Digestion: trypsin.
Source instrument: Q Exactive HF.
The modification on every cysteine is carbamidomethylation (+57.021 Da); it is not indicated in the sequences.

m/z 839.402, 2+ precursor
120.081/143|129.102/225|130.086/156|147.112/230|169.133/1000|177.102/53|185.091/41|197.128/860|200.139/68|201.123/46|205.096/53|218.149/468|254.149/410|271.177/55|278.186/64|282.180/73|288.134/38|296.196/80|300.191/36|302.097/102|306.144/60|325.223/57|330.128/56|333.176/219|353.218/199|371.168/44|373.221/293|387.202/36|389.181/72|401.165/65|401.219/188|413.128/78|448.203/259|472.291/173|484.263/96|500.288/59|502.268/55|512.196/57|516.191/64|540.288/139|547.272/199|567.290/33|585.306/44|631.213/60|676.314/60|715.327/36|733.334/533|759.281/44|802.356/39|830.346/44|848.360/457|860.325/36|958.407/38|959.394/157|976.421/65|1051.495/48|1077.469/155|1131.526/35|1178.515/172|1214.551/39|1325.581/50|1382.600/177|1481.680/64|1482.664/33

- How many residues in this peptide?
  A total of 16 residues.

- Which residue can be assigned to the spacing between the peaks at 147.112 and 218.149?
  Taking the difference yields 71.037, in agreement with alanine (A), residue mass 71.037.

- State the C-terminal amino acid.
  Lysine, i.e. K.

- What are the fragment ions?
  y1 +K	147.112
y2 +A	218.149
y3 +D	333.176
y4 +D	448.203
y5 +V	547.272
y6 +E	676.314
y7 +G	733.334
y8 +N[Deamidated]	848.360
y9 +Q	976.421
y10 +T	1077.469
y11 +T	1178.515
y12 +F	1325.581
y13 +G	1382.600
y14 +V	1481.680
b2 +VP	197.128
b3 +V	296.196
b4 +G	353.218
b5 +F	500.288
b11	1131.526
y1-H2O	129.102
y1-NH3	130.086
y2-H2O	200.139
y2-NH3	201.123
y7-H2O	715.327
y8-H2O	830.346
y9-H2O	958.407
y9-NH3	959.394
b3-H2O	278.186
a2	169.133
a4	325.223
a5	472.291
int(GF-CO)	177.102
int(GF)	205.096
int(PVG)	254.149
int(GFT-H2O)	288.134
int(N[Deamidated]GE)	302.097
int(GFT)	306.144
int(VDD)	330.128
int(N[Deamidated]GEV)	401.165
int(PVGF)	401.219
int(PVGFT)	502.268
imm. F	120.081

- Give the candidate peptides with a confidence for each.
  VPVGFTTQN[Deamidated]GEVDDAK (confident, 99%)